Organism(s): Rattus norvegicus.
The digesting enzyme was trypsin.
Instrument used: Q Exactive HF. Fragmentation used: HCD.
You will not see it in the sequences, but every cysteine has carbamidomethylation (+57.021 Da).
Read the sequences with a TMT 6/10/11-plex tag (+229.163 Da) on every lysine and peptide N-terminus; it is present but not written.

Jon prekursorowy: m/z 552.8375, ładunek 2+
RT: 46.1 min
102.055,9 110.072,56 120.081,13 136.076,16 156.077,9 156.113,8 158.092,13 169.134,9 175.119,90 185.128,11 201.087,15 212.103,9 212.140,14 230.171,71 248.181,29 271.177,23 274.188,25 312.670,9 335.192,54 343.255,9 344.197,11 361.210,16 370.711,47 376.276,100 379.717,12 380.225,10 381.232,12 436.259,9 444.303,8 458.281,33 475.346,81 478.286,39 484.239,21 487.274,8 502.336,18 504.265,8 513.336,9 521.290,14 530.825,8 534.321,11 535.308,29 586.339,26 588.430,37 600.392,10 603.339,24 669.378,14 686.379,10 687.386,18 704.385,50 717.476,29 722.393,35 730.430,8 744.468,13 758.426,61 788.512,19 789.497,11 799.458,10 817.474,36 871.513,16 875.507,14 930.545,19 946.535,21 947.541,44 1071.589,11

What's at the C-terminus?
Arginine [R].

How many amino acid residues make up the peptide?
Peptide length = 7 residues.

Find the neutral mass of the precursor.
Result 1103.660 Da; calc: (m/z − 1.00728) × 2.

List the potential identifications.
1. MLETILR	fairly confident
2. MELTILR	doubtful
The evidence is split between these peptides.

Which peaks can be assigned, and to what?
{"175.119": "y1", "230.171": "intact tag", "704.385": "b4", "817.474": "b5", "603.339": "b3", "271.177": "y2-NH3", "930.545": "b6", "502.336": "y4", "361.210": "b1", "158.092": "y1-NH3", "744.468": "y6", "686.379": "b4-H2O", "799.458": "b5-H2O", "102.055": "imm. E"}

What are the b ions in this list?
b1, b3, b4, b5 and b6.

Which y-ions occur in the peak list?
y1, y4 and y6.

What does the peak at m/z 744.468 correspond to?
That's y6 at m/z 744.468, in other words the last 6 residues (LETILR), charge 1+.

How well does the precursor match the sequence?
The deviation from the calculated m/z of 552.8361 is +2.6 ppm.